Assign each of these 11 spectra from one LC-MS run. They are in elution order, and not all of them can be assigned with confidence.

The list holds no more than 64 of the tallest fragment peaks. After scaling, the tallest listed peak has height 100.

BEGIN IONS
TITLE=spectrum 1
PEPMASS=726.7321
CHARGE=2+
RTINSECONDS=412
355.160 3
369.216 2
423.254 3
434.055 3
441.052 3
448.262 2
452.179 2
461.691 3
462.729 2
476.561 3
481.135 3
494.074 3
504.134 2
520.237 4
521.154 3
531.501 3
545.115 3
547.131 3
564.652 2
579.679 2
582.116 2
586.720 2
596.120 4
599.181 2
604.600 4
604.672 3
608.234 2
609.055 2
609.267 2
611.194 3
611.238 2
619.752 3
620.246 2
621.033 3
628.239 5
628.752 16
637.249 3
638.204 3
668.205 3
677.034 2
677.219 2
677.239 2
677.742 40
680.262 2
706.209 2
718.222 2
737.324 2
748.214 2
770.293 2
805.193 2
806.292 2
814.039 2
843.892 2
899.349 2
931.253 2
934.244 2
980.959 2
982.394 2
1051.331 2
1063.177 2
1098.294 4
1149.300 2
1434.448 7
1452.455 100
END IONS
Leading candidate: (pyro)-QKDS(ph)DS(ph)ESEER
ID confidence: highly likely
Intensity explained: 51%
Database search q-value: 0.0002
Organism: Homo sapiens
Precursor neutral mass: 1451.450 Da
Matched peaks:
b3 355.16
y4 520.24
precursor-H3PO4(2+) 677.74
b6-H3PO4 706.21
precursor-NH3(2+) 718.22
b9-H3PO4 1051.33
y8 1098.29
b9 1149.30
precursor 1452.46

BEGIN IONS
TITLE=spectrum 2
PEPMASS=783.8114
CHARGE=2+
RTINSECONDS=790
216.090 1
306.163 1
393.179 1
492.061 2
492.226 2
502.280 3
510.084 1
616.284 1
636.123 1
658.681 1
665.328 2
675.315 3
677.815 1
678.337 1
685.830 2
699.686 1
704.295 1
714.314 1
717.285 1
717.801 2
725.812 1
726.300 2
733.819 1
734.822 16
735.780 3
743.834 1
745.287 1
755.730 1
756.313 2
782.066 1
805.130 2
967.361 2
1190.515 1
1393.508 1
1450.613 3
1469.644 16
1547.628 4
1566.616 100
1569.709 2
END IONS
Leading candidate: DRTS(ph)RDSS(ph)PVMR
ID confidence: about even
Also possible: DRTSRDS(ph)S(ph)PVMR (less likely); DRT(ph)SRDSS(ph)PVMR (less likely); DRTS(ph)RDS(ph)SPVMR (less likely)
Organism: Homo sapiens
Precursor neutral mass: 1565.608 Da
Matched peaks, taking the likeliest candidate:
y2 306.16
y4 502.28
y11-H2O(2+) 717.29
y11(2+) 726.30
precursor-H3PO4(2+) 734.82
y6 756.31
b8-H3PO4 967.36
precursor 1566.62

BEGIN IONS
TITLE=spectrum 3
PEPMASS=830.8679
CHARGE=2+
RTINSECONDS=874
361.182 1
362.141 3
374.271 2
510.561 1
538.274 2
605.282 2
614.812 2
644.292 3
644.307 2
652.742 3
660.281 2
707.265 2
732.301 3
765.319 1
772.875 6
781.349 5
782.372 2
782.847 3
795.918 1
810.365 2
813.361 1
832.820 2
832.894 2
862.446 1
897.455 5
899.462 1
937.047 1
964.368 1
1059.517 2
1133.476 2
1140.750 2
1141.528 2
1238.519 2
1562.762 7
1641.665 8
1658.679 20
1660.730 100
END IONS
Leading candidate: VVSHSSS(ph)PVGGPEGER
ID confidence: about even
Also possible: VVSHSS(ph)SPVGGPEGER (less likely); VVSHS(ph)SSPVGGPEGER (less likely)
Organism: Homo sapiens
Precursor neutral mass: 1659.721 Da
Matched peaks, taking the likeliest candidate:
y3 361.18
y6 644.31
y15(2+) 781.35
y8-H2O 782.37
b9-H3PO4 862.45
y9 897.46
y11-H2O 1133.48
y12 1238.52

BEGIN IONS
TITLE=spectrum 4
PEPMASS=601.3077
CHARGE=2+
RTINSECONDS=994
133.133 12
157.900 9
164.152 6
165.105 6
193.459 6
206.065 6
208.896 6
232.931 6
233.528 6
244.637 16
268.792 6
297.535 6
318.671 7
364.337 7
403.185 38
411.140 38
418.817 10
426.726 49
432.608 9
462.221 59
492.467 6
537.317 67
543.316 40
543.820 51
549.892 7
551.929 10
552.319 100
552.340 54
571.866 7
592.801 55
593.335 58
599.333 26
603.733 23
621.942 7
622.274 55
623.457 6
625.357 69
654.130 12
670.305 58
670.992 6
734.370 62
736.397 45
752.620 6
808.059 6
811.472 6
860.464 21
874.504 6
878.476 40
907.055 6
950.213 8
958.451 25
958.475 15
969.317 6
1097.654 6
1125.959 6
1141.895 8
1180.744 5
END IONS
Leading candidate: SRS(ph)PIIHSPK
ID confidence: about even
Also possible: S(ph)RSPIIHSPK (less likely); SRSPIIHS(ph)PK (less likely)
Organism: Homo sapiens
Precursor neutral mass: 1200.601 Da
Matched peaks, taking the likeliest candidate:
b3 411.14
precursor-H3PO4(2+) 552.32
precursor-NH3(2+) 592.80
b6 734.37
b8-H3PO4 860.46
b8 958.45
y8 958.48

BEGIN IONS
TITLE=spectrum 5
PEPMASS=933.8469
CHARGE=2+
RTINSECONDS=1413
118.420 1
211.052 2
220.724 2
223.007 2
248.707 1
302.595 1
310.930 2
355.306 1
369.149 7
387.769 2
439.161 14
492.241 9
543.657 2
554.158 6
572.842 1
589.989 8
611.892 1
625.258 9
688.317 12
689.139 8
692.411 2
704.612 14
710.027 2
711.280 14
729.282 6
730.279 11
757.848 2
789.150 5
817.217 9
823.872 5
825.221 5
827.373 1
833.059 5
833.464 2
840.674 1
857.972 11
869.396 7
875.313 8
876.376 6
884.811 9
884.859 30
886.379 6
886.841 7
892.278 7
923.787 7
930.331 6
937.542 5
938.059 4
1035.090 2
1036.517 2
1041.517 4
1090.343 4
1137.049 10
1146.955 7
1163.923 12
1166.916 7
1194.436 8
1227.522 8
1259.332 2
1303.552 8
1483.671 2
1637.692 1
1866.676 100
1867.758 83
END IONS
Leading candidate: S(ph)PSSDSWTC(cam)ADTSTER
ID confidence: about even
Also possible: SPSSDSWTC(cam)ADT(ph)STER (less likely); SPSSDS(ph)WTC(cam)ADTSTER (less likely)
Precursor neutral mass: 1865.679 Da
Matched peaks, taking the likeliest candidate:
y4 492.24
b5 554.16
b7-H3PO4 729.28
precursor-H3PO4(2+) 884.86
precursor 1866.68

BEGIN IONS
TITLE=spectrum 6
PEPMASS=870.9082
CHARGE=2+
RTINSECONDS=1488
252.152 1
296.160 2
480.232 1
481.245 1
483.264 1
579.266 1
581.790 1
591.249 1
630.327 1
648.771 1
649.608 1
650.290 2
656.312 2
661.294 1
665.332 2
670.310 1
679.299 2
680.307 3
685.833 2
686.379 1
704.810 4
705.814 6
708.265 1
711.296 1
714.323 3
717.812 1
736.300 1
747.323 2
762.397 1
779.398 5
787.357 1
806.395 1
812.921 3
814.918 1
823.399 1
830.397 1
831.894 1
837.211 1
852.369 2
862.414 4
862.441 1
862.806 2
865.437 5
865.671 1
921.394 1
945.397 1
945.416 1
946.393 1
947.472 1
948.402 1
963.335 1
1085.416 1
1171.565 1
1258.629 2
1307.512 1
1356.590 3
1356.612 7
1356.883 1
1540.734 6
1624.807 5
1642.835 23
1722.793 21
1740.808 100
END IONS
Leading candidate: EALAPNSLS(ph)PSPQGHR
ID confidence: more likely than not
Also possible: EALAPNSLSPS(ph)PQGHR (less likely)
Organism: Homo sapiens
Precursor neutral mass: 1739.802 Da
Matched peaks, taking the likeliest candidate:
b3-H2O 296.16
y4-NH3 480.23
b7-H2O 665.33
y13-NH3(2+) 705.81
y13(2+) 714.32
b8-NH3 779.40
y15(2+) 806.40
b9-H3PO4 865.44
y8 945.40
b9-H2O 945.42
b9-NH3 946.39
y12-H3PO4 1258.63
y12 1356.61
y14 1540.73
precursor 1740.81

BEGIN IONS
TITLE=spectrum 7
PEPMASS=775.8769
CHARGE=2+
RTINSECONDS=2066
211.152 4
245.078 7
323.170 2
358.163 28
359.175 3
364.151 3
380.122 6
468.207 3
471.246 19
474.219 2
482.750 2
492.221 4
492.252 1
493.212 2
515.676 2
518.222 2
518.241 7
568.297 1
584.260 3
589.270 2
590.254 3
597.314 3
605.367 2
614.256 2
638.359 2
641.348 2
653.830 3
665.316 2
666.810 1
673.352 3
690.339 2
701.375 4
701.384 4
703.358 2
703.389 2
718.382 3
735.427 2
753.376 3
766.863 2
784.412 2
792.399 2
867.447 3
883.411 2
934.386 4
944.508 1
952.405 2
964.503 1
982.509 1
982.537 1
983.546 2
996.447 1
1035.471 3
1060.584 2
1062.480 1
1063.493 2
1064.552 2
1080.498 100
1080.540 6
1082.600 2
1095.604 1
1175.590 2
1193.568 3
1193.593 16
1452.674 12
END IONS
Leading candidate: DEILPTT(ph)PISEQK
ID confidence: highly likely
Also possible: DEILPTTPIS(ph)EQK (less likely)
Intensity explained: 62%
Organism: Homo sapiens
Precursor neutral mass: 1549.739 Da
Matched peaks, taking the likeliest candidate:
b2 245.08
b3 358.16
PTT(ph) internal 380.12
b4 471.25
y4-NH3 474.22
y8(2+) 492.22
b5 568.30
y11(2+) 653.83
y6 701.38
precursor-H2O(2+) 766.86
y7-H3PO4 784.41
y9-H3PO4 982.51
y9-H2O 1062.48
y9 1080.50
y10-H3PO4 1095.60
y10-H2O 1175.59
y10 1193.59

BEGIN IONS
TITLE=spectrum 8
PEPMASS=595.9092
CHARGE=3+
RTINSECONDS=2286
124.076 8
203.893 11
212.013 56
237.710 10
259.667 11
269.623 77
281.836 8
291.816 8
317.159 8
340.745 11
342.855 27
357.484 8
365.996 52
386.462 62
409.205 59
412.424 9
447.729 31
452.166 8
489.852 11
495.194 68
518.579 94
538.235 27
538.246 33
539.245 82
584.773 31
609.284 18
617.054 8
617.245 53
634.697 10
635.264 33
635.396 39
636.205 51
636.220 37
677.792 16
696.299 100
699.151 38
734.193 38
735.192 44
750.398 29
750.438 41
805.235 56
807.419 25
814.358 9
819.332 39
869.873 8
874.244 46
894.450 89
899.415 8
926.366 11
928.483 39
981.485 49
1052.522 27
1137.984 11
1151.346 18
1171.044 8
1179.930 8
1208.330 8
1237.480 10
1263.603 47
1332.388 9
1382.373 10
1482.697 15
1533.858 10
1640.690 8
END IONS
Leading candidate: RNS(ph)S(ph)EASSGDFLDLK
ID confidence: highly likely
Intensity explained: 23%
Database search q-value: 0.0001
Organism: Homo sapiens
Precursor neutral mass: 1784.706 Da
Matched peaks:
y8(2+) 447.73
b5-H3PO4 636.22
b5 734.19
y6 750.40
b6 805.24
y7 807.42
b7-H2O 874.24
y8 894.45
y9 981.49
y10 1052.52
b10 1151.35

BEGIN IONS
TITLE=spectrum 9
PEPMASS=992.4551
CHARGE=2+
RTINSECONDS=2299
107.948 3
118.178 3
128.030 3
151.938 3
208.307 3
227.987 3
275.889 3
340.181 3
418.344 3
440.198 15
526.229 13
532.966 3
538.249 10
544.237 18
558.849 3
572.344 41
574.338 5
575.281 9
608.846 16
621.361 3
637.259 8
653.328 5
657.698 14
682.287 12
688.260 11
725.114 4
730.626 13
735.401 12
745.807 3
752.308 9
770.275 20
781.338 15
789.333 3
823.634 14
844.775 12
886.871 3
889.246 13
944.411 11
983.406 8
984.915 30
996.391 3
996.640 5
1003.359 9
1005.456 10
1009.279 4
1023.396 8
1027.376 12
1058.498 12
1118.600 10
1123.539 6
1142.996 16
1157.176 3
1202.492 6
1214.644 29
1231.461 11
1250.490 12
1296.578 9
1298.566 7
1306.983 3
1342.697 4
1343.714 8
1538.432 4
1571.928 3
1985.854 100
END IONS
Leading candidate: S(ph)SSGSGVQPDGPLYPLSAGK
ID confidence: about even
Also possible: SSSGS(ph)GVQPDGPLYPLSAGK (less likely)
Precursor neutral mass: 1982.896 Da
Matched peaks, taking the likeliest candidate:
b7-H3PO4 544.24
y6 572.34
y7 735.40
b8 770.28
y12 1214.64
y13 1342.70

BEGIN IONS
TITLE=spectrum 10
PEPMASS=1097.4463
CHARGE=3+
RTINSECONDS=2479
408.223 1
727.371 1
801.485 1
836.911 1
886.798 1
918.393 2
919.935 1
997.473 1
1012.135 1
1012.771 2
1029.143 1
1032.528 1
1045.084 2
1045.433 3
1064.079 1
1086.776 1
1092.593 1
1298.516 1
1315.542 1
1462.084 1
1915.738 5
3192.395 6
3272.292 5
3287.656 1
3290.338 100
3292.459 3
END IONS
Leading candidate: AS(ph)PITNDGEDEFVPSDGLDKDEYTFS(ph)PGK
ID confidence: less likely
Also possible: ASPITNDGEDEFVPSDGLDKDEY(ph)TFS(ph)PGK (less likely)
Precursor neutral mass: 3289.317 Da
Matched peaks, taking the likeliest candidate:
y16(2+) 918.39
precursor 3290.34

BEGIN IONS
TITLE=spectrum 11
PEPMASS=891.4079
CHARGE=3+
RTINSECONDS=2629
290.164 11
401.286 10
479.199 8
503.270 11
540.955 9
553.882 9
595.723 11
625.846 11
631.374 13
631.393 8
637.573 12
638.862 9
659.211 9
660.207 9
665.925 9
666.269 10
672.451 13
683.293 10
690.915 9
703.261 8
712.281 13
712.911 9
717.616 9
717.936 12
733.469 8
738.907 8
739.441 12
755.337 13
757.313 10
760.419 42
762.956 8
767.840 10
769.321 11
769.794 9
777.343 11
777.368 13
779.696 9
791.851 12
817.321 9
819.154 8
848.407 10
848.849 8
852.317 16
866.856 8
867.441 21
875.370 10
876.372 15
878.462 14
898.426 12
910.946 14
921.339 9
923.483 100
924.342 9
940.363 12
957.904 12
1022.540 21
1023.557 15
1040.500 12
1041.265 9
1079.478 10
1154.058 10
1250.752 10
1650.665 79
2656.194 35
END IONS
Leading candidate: QAS(ph)PETSASPDGSQNLVYETELLR
ID confidence: more likely than not
Also possible: QASPET(ph)SASPDGSQNLVYETELLR (less likely)
Organism: Homo sapiens
Precursor neutral mass: 2671.202 Da
Matched peaks, taking the likeliest candidate:
y3 401.29
y8-NH3(2+) 503.27
y5 631.37
b7-H3PO4 683.29
y6 760.42
b8 852.32
y15(2+) 867.44
y16(2+) 910.95
b9-H2O 921.34
y7 923.48
y8 1022.54
y19(2+) 1040.50
b16 1650.67

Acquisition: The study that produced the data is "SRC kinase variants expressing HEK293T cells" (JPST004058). Organism(s): Homo sapiens. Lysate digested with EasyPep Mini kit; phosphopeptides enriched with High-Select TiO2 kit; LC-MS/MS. Sample conditions: strain: HEK293T; material: cell lysate; extract: TiO2 phosphopeptide enrichment. The digestion used trypsin.